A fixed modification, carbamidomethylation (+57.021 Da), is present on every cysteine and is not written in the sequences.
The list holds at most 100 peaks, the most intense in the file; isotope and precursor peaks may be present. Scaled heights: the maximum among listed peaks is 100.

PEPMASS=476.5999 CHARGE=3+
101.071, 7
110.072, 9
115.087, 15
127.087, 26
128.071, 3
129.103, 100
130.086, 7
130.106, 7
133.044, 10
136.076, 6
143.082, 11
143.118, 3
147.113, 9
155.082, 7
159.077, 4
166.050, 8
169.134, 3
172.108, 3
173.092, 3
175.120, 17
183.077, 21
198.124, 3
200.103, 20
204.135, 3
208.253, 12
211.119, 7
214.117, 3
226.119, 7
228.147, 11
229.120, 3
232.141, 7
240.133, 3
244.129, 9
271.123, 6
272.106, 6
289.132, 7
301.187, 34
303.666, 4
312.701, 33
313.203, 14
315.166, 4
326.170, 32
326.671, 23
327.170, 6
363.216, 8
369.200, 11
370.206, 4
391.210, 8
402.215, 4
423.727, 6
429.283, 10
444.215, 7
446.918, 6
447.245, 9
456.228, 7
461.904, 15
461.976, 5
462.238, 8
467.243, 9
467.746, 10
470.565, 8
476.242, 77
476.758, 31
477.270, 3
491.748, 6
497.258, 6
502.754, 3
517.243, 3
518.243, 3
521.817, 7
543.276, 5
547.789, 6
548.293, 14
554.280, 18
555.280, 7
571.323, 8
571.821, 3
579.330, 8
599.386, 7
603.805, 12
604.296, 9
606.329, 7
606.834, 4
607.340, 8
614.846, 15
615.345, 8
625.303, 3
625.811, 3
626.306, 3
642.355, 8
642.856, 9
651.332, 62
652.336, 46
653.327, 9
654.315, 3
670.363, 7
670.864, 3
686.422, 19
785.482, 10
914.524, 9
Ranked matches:
1) AQADKEVSAVKPGK (0.99)
Calculated mass: 1426.7780 Da
Error: -0.1 ppm
Order taken from the database: A1-Q2, A9-V10
Peaks accounted for:
147.11 y1
204.14 y2
301.19 y3
429.28 y4
599.39 y6
686.42 y7
785.48 y8
914.52 y9
521.82 y10²⁺
579.33 y11²⁺
614.85 y12²⁺
200.10 b2
129.10 y1-H2O
130.09 y1-NH3
606.33 y12-NH3²⁺
670.36 y13-NH3²⁺
183.08 b2-NH3
625.30 b6-H2O
491.75 b10-NH3²⁺
172.11 a2
315.17 ADK internal
101.07 imm. Q
130.11 y1-H2O isotope
606.83 y12-NH3²⁺ isotope
615.35 y12²⁺ isotope
670.86 y13-NH3²⁺ isotope

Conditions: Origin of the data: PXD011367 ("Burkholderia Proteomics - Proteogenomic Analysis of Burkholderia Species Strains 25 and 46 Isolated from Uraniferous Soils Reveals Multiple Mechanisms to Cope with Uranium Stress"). Species of origin: Burkholderia sp. H5.7(2011). The sample: strain: SRS-46; genome: SAMN08567954; material: cells; treatment: uranyl nitrate; dose: 1000 µM uranium; time: 1 day; medium: 4 M medium with 0.04% yeast extract. Enzyme: trypsin. What were the spectra measured on? Q Exactive.